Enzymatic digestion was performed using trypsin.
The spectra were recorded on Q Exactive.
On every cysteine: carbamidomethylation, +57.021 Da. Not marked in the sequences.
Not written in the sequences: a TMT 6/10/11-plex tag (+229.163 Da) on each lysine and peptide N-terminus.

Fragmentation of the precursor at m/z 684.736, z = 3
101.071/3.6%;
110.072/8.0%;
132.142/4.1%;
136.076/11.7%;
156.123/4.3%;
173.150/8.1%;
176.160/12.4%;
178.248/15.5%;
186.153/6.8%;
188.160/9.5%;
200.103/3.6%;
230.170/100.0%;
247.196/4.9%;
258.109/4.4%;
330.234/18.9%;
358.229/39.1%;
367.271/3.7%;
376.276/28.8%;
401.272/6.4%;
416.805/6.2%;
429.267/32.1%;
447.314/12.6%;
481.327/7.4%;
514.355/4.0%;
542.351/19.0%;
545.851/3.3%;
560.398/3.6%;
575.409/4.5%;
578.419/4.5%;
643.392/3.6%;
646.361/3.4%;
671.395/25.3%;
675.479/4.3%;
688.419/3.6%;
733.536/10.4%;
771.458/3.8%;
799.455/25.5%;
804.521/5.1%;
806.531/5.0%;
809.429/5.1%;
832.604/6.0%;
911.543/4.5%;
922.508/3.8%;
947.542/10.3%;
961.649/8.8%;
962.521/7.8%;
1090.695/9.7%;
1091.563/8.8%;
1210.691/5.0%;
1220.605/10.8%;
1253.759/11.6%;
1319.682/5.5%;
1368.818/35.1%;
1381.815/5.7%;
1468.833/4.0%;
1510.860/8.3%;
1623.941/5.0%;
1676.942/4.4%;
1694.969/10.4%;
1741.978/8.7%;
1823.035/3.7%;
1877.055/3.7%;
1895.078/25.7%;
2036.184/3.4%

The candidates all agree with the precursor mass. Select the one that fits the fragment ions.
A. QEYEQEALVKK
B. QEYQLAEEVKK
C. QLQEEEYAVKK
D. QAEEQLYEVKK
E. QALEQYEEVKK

Which one? E, QALEQYEEVKK.

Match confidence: 99%
Ion assignments: 376.28 (y1); 733.54 (y2); 367.27 (y2^2+); 832.60 (y3); 416.81 (y3^2+); 961.65 (y4); 481.33 (y4^2+); 1090.70 (y5); 545.85 (y5^2+); 1253.76 (y6); 1381.82 (y7); 1510.86 (y8); 1623.94 (y9); 1694.97 (y10); 358.23 (b1); 429.27 (b2); 542.35 (b3); 671.40 (b4); 799.46 (b5); 962.52 (b6); 1091.56 (b7); 1220.61 (b8); 1319.68 (b9); 1676.94 (b10); 330.23 (a1); 401.27 (a2); 514.36 (a3); 771.46 (a5); 258.11 (int. EQ); 101.07 (immonium Q); 136.08 (immonium Y); 230.17 (cleaved tag)